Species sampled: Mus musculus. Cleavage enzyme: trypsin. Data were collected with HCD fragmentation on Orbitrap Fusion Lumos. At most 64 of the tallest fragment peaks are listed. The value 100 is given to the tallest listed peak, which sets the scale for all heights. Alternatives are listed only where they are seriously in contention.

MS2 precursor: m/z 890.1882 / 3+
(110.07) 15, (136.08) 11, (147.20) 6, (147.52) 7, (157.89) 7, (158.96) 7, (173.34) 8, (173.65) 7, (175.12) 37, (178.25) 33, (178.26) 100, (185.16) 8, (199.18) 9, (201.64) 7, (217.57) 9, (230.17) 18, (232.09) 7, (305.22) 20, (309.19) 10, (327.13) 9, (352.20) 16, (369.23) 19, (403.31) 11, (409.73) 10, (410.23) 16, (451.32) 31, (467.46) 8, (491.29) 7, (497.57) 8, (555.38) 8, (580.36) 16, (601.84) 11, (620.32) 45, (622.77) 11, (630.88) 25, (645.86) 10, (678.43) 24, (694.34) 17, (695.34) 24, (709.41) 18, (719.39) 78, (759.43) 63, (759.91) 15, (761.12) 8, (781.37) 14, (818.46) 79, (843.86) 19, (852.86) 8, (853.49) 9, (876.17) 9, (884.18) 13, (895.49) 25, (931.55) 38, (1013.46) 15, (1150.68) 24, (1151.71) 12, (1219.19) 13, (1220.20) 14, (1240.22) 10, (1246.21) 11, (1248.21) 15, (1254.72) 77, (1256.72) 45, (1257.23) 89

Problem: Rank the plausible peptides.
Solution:
1. [+304.2071]-WLK[+304.2071]DQELSPREPVLPPR - confident

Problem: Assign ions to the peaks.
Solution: [(175.12, "y1"), (305.22, "whole tag"), (352.20, "y3-NH3"), (369.23, "y3"), (491.29, "b1"), (630.88, "y11^2"), (678.43, "y6"), (759.43, "y13^2"), (853.49, "b9^2"), (884.18, "p-H2O^3"), (931.55, "b10^2"), (1150.68, "b14^2"), (1151.71, "b4")]
Apparently also in the isolation window: [+304.2071]-DAEVVLC[+57.0215]GGTESM[+15.9949]SQSPYC[+57.0215]VR (3+), giving b3 620.32, y5 694.34, b4 719.39, y6 781.37, b5 818.46